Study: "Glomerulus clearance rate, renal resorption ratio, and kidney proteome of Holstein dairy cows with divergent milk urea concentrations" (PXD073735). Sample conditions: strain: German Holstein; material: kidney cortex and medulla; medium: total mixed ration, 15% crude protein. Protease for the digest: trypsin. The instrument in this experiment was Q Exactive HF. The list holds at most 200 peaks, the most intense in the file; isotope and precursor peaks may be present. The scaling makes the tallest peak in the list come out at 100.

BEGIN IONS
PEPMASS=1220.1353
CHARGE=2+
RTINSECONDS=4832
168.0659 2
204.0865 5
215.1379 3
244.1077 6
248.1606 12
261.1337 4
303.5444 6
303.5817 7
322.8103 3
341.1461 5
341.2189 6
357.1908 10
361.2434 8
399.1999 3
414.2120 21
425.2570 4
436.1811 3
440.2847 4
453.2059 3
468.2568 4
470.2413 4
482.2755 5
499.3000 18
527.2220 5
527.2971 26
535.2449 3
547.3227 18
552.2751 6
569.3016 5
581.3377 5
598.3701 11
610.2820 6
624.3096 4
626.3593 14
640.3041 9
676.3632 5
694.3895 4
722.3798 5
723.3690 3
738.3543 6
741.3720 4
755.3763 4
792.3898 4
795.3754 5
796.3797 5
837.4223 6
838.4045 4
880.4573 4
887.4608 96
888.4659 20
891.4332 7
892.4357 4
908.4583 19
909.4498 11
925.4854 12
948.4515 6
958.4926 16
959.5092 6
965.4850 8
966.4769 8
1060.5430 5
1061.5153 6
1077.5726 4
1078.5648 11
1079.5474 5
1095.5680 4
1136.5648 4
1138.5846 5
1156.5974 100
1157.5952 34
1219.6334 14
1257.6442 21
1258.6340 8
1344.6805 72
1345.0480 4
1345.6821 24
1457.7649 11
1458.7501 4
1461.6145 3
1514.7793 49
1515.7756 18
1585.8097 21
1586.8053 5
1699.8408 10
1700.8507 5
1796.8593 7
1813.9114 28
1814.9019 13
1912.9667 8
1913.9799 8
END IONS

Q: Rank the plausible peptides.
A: GLWGLVNNAGISTPTAPNEWLTK (99%)

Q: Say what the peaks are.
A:
int LT: 215.1379
int WG: 244.1077
y2: 248.1606
int PNE: 341.1461
b3: 357.1908
y3: 361.2434
int VNNA: 399.1999
b4: 414.2120
a5: 499.3000
int PNEW: 527.2220
b5: 527.2971
y4: 547.3227
a6: 598.3701
int PTAPNE: 610.2820
b6: 626.3593
int PNEWL: 640.3041
y5: 676.3632
b8-NH3: 837.4223
y7: 887.4608
y7 13C: 888.4659
b9-NH3: 908.4583
b9: 925.4854
y8: 958.4926
b10-NH3: 965.4850
b11-H2O: 1077.5726
b11-NH3: 1078.5648
y10-H2O: 1138.5846
y10: 1156.5974
y10 13C: 1157.5952
y11: 1257.6442
y12: 1344.6805
y12 13C: 1345.6821
y13: 1457.7649
y14: 1514.7793
y14 13C: 1515.7756
y15: 1585.8097
y15 13C: 1586.8053
y16: 1699.8408
y16 13C: 1700.8507
y17-NH3: 1796.8593
y17: 1813.9114
y17 13C: 1814.9019
y18: 1912.9667
y18 13C: 1913.9799

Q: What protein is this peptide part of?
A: Retinol dehydrogenase 16 (all-trans) (RDH16, A0A3Q1N166), residues 128 to 150.

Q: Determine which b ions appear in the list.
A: b3, b4, b5, b6 and b9.